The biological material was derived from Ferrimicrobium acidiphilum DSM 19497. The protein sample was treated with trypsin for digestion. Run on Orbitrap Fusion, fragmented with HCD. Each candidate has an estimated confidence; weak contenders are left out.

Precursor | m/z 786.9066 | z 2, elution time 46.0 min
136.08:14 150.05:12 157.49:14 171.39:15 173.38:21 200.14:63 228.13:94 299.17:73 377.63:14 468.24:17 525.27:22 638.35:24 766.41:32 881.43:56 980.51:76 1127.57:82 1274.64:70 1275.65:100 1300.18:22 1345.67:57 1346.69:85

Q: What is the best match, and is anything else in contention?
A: NLAFFVDQLGSSFK [99%]

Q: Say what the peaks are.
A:
a2: 200.14
b2: 228.13
b3: 299.17
y4: 468.24
y5: 525.27
y6: 638.35
y7: 766.41
y8: 881.43
y9: 980.51
y10: 1127.57
y11: 1274.64
y11 isotope: 1275.65
y12: 1345.67

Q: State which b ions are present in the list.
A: b2 and b3.

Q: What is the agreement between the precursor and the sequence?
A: The expected m/z is 786.9065, making the error +0.2 ppm.

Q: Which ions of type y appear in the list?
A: y4, y5, y6, y7, y8, y9, y10, y11 and y12.